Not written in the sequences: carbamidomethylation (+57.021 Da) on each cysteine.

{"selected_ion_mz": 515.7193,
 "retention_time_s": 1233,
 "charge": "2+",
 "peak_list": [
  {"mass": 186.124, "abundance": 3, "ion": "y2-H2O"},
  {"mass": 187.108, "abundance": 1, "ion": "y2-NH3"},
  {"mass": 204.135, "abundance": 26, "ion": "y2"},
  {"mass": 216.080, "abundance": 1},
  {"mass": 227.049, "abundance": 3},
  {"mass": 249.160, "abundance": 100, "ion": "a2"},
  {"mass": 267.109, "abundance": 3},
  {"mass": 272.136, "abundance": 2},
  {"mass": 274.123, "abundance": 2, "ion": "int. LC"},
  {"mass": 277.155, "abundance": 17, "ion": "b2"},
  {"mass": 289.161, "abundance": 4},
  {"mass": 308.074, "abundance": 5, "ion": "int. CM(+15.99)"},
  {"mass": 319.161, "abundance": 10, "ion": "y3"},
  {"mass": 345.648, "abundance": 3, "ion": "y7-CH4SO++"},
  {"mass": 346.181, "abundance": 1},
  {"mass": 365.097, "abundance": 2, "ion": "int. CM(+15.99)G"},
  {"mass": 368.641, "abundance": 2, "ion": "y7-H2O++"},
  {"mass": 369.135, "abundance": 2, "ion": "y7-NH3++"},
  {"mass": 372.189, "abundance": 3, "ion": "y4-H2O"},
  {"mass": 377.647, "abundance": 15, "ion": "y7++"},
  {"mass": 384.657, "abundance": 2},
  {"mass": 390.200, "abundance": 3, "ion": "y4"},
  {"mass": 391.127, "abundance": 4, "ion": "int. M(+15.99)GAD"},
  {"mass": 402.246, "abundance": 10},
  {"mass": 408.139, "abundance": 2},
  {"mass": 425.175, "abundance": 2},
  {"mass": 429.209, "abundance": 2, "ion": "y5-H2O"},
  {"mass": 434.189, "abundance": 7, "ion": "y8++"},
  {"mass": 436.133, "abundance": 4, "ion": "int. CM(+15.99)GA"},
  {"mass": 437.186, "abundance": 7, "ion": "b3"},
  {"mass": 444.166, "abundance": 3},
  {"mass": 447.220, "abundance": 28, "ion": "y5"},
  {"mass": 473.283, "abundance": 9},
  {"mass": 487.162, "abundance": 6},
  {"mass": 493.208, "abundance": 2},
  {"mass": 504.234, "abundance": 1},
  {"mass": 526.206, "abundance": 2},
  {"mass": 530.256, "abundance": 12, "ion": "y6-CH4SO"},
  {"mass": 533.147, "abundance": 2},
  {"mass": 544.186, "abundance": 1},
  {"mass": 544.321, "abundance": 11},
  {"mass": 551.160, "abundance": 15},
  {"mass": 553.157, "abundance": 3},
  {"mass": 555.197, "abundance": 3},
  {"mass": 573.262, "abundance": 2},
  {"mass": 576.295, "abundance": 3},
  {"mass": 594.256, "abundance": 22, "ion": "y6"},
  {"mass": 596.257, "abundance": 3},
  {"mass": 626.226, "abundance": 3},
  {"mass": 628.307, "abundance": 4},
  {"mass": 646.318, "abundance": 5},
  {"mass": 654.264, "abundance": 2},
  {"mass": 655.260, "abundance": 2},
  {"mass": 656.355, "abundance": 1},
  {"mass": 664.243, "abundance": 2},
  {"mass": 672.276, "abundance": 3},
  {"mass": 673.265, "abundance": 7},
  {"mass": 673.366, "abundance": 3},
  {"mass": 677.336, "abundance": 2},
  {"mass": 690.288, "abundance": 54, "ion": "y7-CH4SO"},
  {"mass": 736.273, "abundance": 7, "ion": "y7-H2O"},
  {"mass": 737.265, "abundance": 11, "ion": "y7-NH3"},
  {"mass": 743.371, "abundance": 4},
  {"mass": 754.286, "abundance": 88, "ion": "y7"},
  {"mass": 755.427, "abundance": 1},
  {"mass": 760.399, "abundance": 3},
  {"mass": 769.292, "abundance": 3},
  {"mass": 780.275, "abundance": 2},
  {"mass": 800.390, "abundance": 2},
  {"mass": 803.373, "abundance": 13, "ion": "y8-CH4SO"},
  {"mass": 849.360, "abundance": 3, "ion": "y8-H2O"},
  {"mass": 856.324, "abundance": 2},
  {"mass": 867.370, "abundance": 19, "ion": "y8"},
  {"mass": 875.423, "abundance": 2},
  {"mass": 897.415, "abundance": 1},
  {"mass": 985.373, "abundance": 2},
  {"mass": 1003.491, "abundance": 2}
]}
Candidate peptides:
#1 YLCM(+15.99)GADGK [99%]
Modifications: oxidation on M4; Chemical formula: C42H67N11O15S2; Theoretical neutral mass: 1029.4260 Da; Matched intensity: 75%; Bond coverage: 7 of 8; From protein: Fibroblast growth factor 19 (FGF19, O95750); Location: 100-108; Order taken from the database: G8-K9
Likely interfering peptide: QNYHQDSEAAINR, 3+, precursor 515.90. Ions: y2 289.16, y3 402.25, y4 473.28, y5 544.32, y6 673.37, y7 760.40, y8 875.42

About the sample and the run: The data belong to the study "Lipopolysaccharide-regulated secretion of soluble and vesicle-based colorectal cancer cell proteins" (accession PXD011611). Biological source: Homo sapiens. Sample details: health: colorectal cancer. Proteolysis was carried out with trypsin. The instrument in this experiment was Q Exactive; ions were fragmented by HCD.